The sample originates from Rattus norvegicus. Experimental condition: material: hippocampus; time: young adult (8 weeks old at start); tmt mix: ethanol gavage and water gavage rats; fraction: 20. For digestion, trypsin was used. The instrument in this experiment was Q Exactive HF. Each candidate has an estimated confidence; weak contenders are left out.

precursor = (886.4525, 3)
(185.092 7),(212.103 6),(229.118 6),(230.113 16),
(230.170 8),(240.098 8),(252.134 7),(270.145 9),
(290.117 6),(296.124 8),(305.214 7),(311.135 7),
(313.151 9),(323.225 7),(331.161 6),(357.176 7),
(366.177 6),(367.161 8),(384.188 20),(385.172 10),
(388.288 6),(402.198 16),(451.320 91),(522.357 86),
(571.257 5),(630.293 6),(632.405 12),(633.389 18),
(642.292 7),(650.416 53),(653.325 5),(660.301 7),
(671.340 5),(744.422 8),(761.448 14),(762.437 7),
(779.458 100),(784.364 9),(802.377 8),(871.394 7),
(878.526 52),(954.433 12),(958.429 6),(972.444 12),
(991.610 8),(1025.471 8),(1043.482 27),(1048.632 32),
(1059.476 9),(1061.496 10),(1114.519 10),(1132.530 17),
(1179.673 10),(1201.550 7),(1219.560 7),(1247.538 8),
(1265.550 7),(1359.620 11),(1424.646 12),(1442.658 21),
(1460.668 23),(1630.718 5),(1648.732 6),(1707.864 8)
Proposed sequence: QTTAPATMSTAASGTTMGLVEQAK(+304.21)
Match probability: 99%
Modifications: a TMTpro tag on K24
Molecular formula: C104[13C]7H190N28[15N]2O40S2
Theoretical neutral mass: 2656.3373 Da
Precursor error: -0.6 ppm
Share of listed intensity explained: 80%
Species: Rattus norvegicus
Neutral mass: 2656.336 Da
Residues the ladder does not order: Q1-T2, P5-T7, S9-A11, G14-T16
Annotated peaks: y(1) at 451.32 | y(2) at 522.36 | y(3) at 650.42 | y(4) at 779.46 | y(5) at 878.53 | y(6) at 991.61 | y(7) at 1048.63 | y(8) at 1179.67 | b(2) at 230.11 | b(3) at 331.16 | b(4) at 402.20 | b(7) at 671.34 | b(8) at 802.38 | b(11) at 1061.50 | b(12) at 1132.53 | b(13) at 1219.56 | y(3)-H2O at 632.41 | y(3)-NH3 at 633.39 | y(4)-H2O at 761.45 | y(4)-NH3 at 762.44 | b(2)-H2O at 212.10 | b(3)-H2O at 313.15 | b(4)-H2O at 384.19 | b(4)-NH3 at 385.17 | b(7)-H2O at 653.33 | b(8)-H2O at 784.36 | b(9)-H2O at 871.39 | b(10)-H2O at 972.44 | b(11)-H2O at 1043.48 | b(12)-H2O at 1114.52 | b(13)-H2O at 1201.55 | b(15)-H2O at 1359.62 | b(16)-H2O at 1460.67 | b(18)-H2O at 1648.73 | int(VE) at 229.12 | int(TAP-H2O) at 252.13 | int(TAP) at 270.15 | int(TMG) at 290.12 | int(VEQ) at 357.18 | whole tag at 305.21